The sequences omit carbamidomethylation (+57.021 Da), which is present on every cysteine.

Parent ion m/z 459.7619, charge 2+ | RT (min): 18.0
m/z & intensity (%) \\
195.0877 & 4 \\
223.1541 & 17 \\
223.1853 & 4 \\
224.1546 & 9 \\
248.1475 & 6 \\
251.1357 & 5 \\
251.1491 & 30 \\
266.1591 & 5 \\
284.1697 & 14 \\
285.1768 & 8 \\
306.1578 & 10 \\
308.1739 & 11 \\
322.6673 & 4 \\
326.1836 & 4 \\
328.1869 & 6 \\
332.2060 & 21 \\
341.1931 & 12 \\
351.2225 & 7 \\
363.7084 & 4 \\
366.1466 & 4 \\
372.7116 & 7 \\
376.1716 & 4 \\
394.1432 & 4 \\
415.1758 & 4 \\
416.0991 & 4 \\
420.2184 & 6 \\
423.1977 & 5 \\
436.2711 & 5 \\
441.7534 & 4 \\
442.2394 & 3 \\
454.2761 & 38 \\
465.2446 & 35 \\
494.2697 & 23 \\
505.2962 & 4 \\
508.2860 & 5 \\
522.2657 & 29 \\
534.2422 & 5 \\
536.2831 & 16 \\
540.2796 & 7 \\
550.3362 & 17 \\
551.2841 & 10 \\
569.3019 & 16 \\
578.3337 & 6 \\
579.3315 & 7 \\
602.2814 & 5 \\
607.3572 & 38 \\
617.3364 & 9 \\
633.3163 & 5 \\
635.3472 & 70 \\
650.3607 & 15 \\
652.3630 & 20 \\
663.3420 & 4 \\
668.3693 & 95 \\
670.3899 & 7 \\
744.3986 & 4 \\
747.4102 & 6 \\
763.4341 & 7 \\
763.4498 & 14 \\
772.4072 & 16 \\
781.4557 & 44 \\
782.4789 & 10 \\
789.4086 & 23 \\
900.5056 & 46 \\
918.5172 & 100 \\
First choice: HLVDLGHK (prob. 0.65); HIVDLGHK (prob. 0.30)
Mass alone cannot separate the I and L versions.
Measured neutral mass: 917.509 Da
Assigned peaks (best match):
ion	m/z
int(GH)	195.09
a2+	223.15
b2+	251.15
y2-H2O+	266.16
y2+	284.17
int(LVD)	328.19
b3-H2O+	332.21
y3+	341.19
int(DLGH)	423.20
y4+	454.28
b4+	465.24
a5+	550.34
y5+	569.30
b5+	578.33
a6+	607.36
b6-H2O+	617.34
b6+	635.35
y6-H2O+	650.36
y6+	668.37
y7-H2O+	763.45
b7+	772.41
y7+	781.46
p+	918.52

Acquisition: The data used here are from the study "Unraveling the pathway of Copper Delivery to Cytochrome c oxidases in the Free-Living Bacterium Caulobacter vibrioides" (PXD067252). The sample analysed here came from Caulobacter vibrioides NA1000. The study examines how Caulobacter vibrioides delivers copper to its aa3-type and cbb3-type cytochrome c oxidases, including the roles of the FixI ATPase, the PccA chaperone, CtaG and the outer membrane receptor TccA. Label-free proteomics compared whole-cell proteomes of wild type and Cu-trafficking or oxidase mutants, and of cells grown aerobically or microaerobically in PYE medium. Recorded for this sample: strain: NA1000; material: whole cells. The protease here was trypsin. Tandem mass spectra were obtained on timsTOF Pro.